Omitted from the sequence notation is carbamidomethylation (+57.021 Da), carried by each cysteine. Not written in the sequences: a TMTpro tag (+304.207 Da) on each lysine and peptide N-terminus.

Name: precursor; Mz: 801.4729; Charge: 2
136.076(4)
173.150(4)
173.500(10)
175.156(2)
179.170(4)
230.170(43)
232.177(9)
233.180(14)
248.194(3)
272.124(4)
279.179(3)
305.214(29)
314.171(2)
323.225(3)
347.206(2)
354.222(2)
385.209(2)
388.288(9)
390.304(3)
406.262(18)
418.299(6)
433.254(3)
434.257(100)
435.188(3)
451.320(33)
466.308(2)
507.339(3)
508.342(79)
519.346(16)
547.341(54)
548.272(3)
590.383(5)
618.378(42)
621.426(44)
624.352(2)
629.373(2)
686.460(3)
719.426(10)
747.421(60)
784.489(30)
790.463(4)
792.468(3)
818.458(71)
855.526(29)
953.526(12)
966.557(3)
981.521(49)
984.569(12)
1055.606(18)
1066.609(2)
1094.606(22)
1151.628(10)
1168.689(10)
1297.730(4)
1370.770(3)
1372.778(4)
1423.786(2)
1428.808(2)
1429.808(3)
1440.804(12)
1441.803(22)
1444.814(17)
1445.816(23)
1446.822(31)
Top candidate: EIAEAYLGK (0.99)
Theoretical neutral mass: 1600.9322 Da; Explained intensity: 75%; Cleavages seen: 8 of 8; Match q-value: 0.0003
Labelled peaks: y1 at 451.320; y2 at 508.342; y3 at 621.426; y4 at 784.489; y5 at 855.526; y6 at 984.569; y7 at 1055.606; y8 at 1168.689; b1 at 434.257; b2 at 547.341; b3 at 618.378; b4 at 747.421; b5 at 818.458; b6 at 981.521; b7 at 1094.606; b8 at 1151.628; y6-H2O at 966.557; a1 at 406.262; a2 at 519.346; a3 at 590.383; a4 at 719.426; a5 at 790.463; a6 at 953.526; a7 at 1066.609; precursor-H2O^2+ at 792.468; internal AEA at 272.124; internal IAE at 314.171; internal IAEA at 385.209; internal AEAY at 435.188; imm. Y at 136.076; whole tag at 305.214

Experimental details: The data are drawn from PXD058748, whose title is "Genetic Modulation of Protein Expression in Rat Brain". The sample was sourced from Rattus norvegicus. Experimental condition: material: whole brain. The digesting enzyme was trypsin. Run on Orbitrap Fusion, fragmented with HCD.